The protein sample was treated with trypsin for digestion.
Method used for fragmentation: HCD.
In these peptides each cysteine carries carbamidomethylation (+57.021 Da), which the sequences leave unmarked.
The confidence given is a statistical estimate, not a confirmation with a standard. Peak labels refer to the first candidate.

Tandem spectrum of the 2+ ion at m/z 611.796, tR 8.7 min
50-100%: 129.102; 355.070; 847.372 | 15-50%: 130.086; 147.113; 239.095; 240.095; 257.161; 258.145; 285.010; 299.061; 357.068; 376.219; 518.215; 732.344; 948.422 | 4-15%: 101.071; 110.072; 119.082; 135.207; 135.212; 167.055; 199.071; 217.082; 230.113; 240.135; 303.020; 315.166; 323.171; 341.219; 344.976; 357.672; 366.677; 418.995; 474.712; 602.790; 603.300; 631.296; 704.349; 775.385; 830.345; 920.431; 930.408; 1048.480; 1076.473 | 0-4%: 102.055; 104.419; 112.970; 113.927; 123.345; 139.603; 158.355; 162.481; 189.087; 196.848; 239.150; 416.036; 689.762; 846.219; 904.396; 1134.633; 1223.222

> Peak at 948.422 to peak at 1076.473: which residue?
Delta = 128.051; match: glutamine (Q) (residue mass 128.059).

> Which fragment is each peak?
y1 +K = 147.113, y3 +TQ = 376.219, b4 = 518.215, b5 +L = 631.296, b6 +T = 732.344, b6(2+) = 366.677, b7 +D = 847.372, b8 +T = 948.422, b8(2+) = 474.712, b9 +Q = 1076.473, y1-18 = 129.102, y1-17 = 130.086, y2-18 = 257.161, y2-17 = 258.145, y9-18 = 1048.480, b6-18(2+) = 357.672, b7-17 = 830.345, b8-18 = 930.408, a5 = 603.300, a6 = 704.349, a8 = 920.431, p-18(2+) = 602.790, int. TD-28 = 189.087, int. TD-18 = 199.071, int. TD = 217.082, int. TQ = 230.113, Imm-Q = 101.071

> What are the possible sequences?
RSCNLTDTQK, secure, 99%

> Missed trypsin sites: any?
missed=1; after R1.

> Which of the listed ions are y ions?
y1 and y3.